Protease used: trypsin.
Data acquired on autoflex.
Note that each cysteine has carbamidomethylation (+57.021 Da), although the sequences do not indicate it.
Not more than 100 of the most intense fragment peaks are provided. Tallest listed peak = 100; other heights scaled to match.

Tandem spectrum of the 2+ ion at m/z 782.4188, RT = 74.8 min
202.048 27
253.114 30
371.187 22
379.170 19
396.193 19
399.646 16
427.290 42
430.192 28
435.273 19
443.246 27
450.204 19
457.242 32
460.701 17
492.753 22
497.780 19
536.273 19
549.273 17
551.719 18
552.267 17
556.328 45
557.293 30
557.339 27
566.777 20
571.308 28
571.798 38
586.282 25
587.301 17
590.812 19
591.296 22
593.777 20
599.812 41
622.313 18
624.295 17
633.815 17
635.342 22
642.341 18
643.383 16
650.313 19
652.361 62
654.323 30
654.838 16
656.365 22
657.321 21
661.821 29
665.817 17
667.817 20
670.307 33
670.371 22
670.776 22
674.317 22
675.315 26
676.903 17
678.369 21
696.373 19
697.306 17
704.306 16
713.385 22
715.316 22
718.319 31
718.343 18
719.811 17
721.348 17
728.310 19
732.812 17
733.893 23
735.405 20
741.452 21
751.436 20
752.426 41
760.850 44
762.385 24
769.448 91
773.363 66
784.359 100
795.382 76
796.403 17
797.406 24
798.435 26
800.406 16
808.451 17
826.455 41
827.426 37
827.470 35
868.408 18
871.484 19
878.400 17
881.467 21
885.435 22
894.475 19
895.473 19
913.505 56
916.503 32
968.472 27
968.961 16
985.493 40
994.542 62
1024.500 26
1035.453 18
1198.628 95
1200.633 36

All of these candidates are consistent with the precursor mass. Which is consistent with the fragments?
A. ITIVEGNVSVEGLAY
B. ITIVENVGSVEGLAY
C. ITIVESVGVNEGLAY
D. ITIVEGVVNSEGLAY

B fits best. For the b and y ions, the match counts are 7 for A, 10 for B, 5 for C and 5 for D.

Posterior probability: 0.99
Peak identities: b12 at 1198.628; b7 at 769.448; y8 at 795.382; b6-H2O at 652.361; b10-H2O at 994.542; b9 at 913.505; b5 at 556.328; b4 at 427.290; b7-NH3 at 752.426; b8 at 826.455; y2 at 253.114; int TIVE at 443.246; b6 at 670.371; int EGLA at 371.187; b7-H2O at 751.436; b9-H2O at 895.473; y5 at 552.267; b8-H2O at 808.451